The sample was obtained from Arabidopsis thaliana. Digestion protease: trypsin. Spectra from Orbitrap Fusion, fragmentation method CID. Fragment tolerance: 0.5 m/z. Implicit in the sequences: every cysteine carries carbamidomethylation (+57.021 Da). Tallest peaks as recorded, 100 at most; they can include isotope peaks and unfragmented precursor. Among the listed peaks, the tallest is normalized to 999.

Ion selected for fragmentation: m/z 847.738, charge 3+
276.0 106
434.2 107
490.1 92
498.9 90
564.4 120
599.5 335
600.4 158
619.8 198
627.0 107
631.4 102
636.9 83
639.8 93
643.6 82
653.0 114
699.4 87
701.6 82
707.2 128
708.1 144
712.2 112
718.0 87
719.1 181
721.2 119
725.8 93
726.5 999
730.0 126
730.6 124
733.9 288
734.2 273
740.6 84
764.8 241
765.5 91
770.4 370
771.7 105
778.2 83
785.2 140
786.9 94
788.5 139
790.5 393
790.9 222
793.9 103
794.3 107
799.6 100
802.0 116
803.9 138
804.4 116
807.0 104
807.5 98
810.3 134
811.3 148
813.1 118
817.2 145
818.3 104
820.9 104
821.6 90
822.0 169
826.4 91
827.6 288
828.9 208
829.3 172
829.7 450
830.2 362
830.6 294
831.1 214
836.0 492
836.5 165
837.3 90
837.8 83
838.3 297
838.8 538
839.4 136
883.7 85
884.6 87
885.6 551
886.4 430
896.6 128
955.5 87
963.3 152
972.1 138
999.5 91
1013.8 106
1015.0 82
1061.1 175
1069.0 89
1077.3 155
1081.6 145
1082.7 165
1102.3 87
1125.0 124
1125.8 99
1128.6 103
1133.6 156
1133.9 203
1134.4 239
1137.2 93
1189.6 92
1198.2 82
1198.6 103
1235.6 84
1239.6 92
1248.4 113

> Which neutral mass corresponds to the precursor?
2540.192 Da; that is (m/z − 1.00728) times 3.

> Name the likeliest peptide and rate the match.
* EEGTEKPIAQSDENQDGNPLIEK 0.99

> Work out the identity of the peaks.
* 276.0 = y2
* 599.5 = y5
* 600.4 = y5 isotope
* 643.6 = b12²⁺
* 708.1 = b13²⁺
* 730.0 = y13²⁺
* 770.4 = y7
* 793.9 = y14²⁺
* 829.7 = y15²⁺
* 884.6 = b8
* 885.6 = y8
* 955.5 = b9
* 972.1 = b18²⁺
* 1077.3 = b20²⁺

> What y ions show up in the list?
y2, y5, y7, y8, y13, y14 and y15.

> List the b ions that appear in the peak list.
b8, b9, b12, b13, b18 and b20.

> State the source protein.
(thale cress) hypothetical protein (AT9943_LOCUS2835, A0A7G2DXR5), residues 83 to 105; the same sequence is also encoded elsewhere (other genes: 4).

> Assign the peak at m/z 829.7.
m/z 829.7: y15²⁺, the last 15 residues (AQSDENQDGNPLIEK), charge 2+.